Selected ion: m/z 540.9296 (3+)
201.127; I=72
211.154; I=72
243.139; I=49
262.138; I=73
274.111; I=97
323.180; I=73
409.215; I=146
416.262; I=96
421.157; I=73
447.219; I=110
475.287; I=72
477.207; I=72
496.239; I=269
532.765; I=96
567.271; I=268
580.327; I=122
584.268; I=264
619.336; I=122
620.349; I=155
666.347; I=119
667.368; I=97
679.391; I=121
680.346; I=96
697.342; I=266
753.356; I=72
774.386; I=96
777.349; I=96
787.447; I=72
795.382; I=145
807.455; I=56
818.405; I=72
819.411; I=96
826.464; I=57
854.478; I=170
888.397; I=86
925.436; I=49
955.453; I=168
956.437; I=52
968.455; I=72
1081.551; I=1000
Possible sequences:
#1 [+42.0106]-SDKPNLEEVASFDK [confident, 99%]
PTMs: acetylation on the N-terminus | Chemical formula: C70H109N17O27 | Monoisotopic mass: 1619.7679 Da | Cleavages seen: 8 of 13 | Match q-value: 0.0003 | Precursor neutral mass: 1619.767 Da
Marked peaks:
201.127; I=72 n/a
211.154; I=72 n/a
243.139; I=49 n/a
262.138; I=73 y(2)
274.111; I=97 n/a
323.180; I=73 n/a
409.215; I=146 y(3)
416.262; I=96 n/a
421.157; I=73 n/a
447.219; I=110 n/a
475.287; I=72 n/a
477.207; I=72 n/a
496.239; I=269 y(4)
532.765; I=96 n/a
567.271; I=268 y(5)
580.327; I=122 n/a
584.268; I=264 b(5)
619.336; I=122 n/a
620.349; I=155 n/a
666.347; I=119 y(6)
667.368; I=97 n/a
679.391; I=121 n/a
680.346; I=96 y(12)-NH3^2+
697.342; I=266 b(6)
753.356; I=72 n/a
774.386; I=96 n/a
777.349; I=96 n/a
787.447; I=72 n/a
795.382; I=145 y(7)
807.455; I=56 n/a
818.405; I=72 n/a
819.411; I=96 n/a
826.464; I=57 n/a
854.478; I=170 n/a
888.397; I=86 n/a
925.436; I=49 n/a
955.453; I=168 b(8)
956.437; I=52 n/a
968.455; I=72 n/a
1081.551; I=1000 n/a

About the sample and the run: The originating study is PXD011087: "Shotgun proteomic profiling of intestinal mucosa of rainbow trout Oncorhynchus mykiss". Taxonomy: Oncorhynchus mykiss. Sample conditions: material: posterior intestinal mucosa; treatment: mock exposure (sterile tryptic soya broth); time: 3 days post exposure; extract: FASP tryptic digest. For digestion, trypsin was used. Instrument = TripleTOF 5600.